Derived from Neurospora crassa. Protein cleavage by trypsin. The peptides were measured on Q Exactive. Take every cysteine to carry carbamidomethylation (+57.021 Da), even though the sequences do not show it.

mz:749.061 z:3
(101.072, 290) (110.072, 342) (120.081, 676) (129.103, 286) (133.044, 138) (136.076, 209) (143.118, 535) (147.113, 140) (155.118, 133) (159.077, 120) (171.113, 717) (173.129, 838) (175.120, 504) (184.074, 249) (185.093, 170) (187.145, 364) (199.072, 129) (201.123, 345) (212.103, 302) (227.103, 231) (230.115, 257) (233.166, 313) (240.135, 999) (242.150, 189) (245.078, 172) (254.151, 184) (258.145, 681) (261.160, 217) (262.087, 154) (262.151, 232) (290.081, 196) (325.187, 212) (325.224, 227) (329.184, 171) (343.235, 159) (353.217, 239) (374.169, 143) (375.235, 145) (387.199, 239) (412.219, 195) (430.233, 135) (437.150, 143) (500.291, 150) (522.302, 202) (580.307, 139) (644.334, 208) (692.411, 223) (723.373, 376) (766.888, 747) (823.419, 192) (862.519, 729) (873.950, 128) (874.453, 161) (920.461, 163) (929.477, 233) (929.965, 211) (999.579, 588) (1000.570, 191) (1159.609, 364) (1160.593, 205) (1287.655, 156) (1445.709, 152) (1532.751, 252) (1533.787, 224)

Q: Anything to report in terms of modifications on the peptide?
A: No modifications to list.

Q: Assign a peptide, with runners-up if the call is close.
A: VASIQTISGTGACHLGGLFLSR
Posterior probability: 99%

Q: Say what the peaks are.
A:
  101.072 imm(Q)
  110.072 imm(H)
  120.081 imm(F)
  133.044 imm(C(cam))
  143.118 a2
  159.077 internal-AS
  171.113 b2
  173.129 internal-SI-28
  175.120 y1
  201.123 internal-SI
  212.103 internal-QT-18
  230.115 internal-QT
  233.166 internal-LF-28
  240.135 b3-18
  242.150 internal-IQ
  258.145 b3
  261.160 internal-LF
  262.151 y2
  329.184 internal-SIQ
  353.217 b4-18
  375.235 y3
  430.233 internal-SIQT
  500.291 y9(2+)
  522.302 y4
  580.307 y10(2+)
  644.334 y12(2+)
  692.411 y6
  723.373 y14(2+)
  766.888 y15(2+)
  823.419 y16(2+)
  862.519 y8
  873.950 y17(2+)
  874.453 y17(2+) M+1
  929.477 y18-17(2+)
  999.579 y9
  1159.609 y10
  1287.655 y12
  1445.709 y14
  1532.751 y15

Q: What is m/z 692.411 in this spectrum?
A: What appears at m/z 692.411 is y6, namely the last 6 residues (GLFLSR), charge 1+.